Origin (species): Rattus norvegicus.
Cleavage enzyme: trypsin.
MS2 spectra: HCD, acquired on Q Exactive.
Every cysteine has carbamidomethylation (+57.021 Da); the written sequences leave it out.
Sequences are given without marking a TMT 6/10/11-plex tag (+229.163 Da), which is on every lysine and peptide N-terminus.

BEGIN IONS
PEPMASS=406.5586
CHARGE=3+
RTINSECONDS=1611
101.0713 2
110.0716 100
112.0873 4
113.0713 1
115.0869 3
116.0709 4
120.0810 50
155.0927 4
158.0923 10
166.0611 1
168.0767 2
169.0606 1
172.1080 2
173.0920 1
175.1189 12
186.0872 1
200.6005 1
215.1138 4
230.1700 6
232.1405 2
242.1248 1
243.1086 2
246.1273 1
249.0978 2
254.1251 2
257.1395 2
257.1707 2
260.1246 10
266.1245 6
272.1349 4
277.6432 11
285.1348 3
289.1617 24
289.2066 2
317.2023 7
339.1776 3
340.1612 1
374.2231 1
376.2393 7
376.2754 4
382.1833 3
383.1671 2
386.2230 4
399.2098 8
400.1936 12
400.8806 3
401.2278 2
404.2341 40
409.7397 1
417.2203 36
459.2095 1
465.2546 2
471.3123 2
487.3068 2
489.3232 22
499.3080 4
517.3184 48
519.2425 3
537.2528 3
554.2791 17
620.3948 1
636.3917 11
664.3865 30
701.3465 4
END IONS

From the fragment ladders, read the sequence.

Precursor m/z 406.5586 at 3+ works out to 1216.654 Da neutral mass.

y ladder, starting at 19.018 for water plus a proton, read from the C-terminus:
y1 175.1189: +156.1011 = R
y2 232.1405: +57.0216 = G
y3 289.1617: +57.0212 = G
y4 417.2203: +128.0586 = Q
y5 554.2791: +137.0588 = H
y6 701.3465: +147.0674 = F
From the last y ion up to MH+: 516.31 = a gap that fits M + R, after taking off the terminal +229.16 (order open)

Stepping through the b ions from the N-terminus, beginning from a proton (1.007):
b1 317.2023: +316.1950 = S with the terminal +229.16
b2 404.2341: +87.0318 = S
b3 517.3184: +113.0843 = L/I
b4 664.3865: +147.0681 = F

The peptide matched here is SSLFHQGGR; its mass is calculated as 1216.652 Da. The mass differences alone cannot distinguish L from I.

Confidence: high, 99%
Annotated peaks:
101.0713 immonium Q
110.0716 immonium H
112.0873 immonium R-17
120.0810 immonium F
158.0923 y1-17
175.1189 y1
186.0872 internal-QG
200.6005 y4-17(2+)
215.1138 y2-17
230.1700 whole tag
232.1405 y2
243.1086 internal-QGG
257.1395 internal-FH-28
266.1245 internal-HQ
272.1349 y3-17
277.6432 y5(2+)
285.1348 internal-FH
289.1617 y3
289.2066 a1
317.2023 b1
376.2393 a2
386.2230 b2-18
399.2098 y7-17(2+)
400.1936 y4-17
400.8806 p-17(3+)
401.2278 b5(2+)
404.2341 b2
417.2203 y4
465.2546 b6(2+)
489.3232 a3
499.3080 b3-18
517.3184 b3
537.2528 y5-17
554.2791 y5
636.3917 a4
664.3865 b4
701.3465 y6